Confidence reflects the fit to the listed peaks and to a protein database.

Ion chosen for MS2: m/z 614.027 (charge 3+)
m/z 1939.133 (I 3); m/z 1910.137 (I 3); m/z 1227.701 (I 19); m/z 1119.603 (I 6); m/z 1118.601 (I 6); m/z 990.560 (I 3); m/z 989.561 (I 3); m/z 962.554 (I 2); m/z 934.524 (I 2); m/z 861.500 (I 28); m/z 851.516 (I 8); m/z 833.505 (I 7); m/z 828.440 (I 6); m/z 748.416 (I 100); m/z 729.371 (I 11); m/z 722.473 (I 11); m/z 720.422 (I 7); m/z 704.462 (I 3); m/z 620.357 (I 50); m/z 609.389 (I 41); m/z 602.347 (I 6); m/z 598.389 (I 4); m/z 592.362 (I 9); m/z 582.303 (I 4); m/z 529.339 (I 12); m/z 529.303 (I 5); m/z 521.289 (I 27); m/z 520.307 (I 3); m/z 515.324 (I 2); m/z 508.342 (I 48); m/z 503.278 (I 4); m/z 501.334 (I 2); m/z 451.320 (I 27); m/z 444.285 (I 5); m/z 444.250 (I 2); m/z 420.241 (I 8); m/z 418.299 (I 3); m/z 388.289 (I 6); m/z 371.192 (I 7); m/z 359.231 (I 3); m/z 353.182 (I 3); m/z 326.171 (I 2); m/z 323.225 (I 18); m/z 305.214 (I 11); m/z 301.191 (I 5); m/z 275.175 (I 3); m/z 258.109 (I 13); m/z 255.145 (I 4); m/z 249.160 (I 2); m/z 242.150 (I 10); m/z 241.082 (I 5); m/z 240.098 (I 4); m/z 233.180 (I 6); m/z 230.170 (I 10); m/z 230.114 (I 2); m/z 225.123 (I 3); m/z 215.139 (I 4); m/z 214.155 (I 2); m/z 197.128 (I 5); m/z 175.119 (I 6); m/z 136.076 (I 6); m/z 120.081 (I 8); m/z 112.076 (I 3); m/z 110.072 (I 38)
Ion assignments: internal LT-H2O at 197.128, internal QI-CO at 214.155, internal LT at 215.139, internal QE-CO at 230.114, internal QE-H2O at 240.098, internal QI at 242.150, internal QE at 258.109, intact tag at 305.214, internal IQE-H2O at 353.182, internal IQE at 371.192, b1 at 420.241, y1 at 451.320, b2-H2O at 503.278, y2 at 508.342, b2 at 521.289, a3 at 592.362, b3-H2O at 602.347, y3 at 609.389, b3 at 620.357, y4-H2O at 704.462, a4 at 720.422, y4 at 722.473, b4 at 748.416, y5-H2O at 833.505, y5 at 851.516, b5 at 861.500, y6-NH3 at 962.554, b6 at 989.561, b6 isotope at 990.560, b7 at 1118.601, b7 isotope at 1119.603
Best match: [+304.2071]-DTVQIQELTGK[+304.2071] (firm)
Formula: C68[13C]14H140N16[15N]4O26 | Calculated mass: 1839.0599 Da | Bond coverage: 10 of 10 | Protein's organism: Python bivittatus | Order not shown by the fragments: none

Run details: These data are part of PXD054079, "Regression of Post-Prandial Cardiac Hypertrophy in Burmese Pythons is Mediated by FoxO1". The sample derives from Python bivittatus. Sample details: material: heart ventricle tissue; mixed: pooled feeding timepoints (TMT multiplex). The protease here was trypsin. Run on Q Exactive HF-X. Fragment peaks have been charge-reduced to 1+ wherever their charge could be determined.